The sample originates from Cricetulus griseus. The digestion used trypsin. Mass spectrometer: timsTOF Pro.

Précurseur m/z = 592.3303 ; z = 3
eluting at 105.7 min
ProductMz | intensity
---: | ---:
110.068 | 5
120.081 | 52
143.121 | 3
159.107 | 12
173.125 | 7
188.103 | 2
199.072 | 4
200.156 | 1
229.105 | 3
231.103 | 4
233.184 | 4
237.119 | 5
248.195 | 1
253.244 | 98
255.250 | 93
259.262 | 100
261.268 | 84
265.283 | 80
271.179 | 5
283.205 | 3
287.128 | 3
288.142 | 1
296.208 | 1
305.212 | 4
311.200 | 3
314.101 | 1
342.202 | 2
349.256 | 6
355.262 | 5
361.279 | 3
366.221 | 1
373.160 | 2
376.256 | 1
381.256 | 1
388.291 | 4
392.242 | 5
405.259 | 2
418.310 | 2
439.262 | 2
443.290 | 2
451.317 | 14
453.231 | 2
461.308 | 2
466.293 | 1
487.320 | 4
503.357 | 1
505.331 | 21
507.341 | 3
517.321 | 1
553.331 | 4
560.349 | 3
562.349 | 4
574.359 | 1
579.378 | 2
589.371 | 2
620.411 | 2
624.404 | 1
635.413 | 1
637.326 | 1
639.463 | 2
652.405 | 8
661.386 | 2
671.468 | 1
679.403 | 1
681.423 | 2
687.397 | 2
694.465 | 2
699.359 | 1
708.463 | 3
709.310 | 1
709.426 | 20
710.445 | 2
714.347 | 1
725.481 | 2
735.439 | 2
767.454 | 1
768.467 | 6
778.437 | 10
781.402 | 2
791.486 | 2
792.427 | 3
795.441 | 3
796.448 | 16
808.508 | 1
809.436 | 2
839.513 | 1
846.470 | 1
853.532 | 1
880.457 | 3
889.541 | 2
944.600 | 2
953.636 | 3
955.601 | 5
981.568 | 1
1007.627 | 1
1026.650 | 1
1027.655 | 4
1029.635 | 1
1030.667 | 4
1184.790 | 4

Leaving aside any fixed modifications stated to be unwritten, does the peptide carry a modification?
Yes. Modification(s): a TMTpro tag on the N-terminus and a TMTpro tag on K11.

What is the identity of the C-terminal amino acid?
Lysine, K.

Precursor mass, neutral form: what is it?
Computed: 1773.969 Da. Method: (m/z − 1.00728) × 3.

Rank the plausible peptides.
(tmtpro)-SLFGSVADDQK(tmtpro) - 0.99

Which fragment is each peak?
120.081 (imm. F), 505.331 (b2), 709.426 (b4), 796.448 (b5), 451.317 (y1), 778.437 (b5-18), 652.405 (b3), 392.242 (b1), 305.212 (cleaved tag), 487.320 (b2-18), 562.349 (y2-17), 880.457 (y5), 579.378 (y2), 809.436 (y4), 681.423 (a4), 624.404 (a3)

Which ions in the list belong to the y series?
y1, y2, y4 and y5.

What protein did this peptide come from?
Histone-binding protein RBBP4 (I79_006900, G3H937), residues 354 to 364 (not unique: other genes encoding it, 7).

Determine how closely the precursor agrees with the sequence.
Calculated m/z 592.3325 implies an error of -3.8 ppm.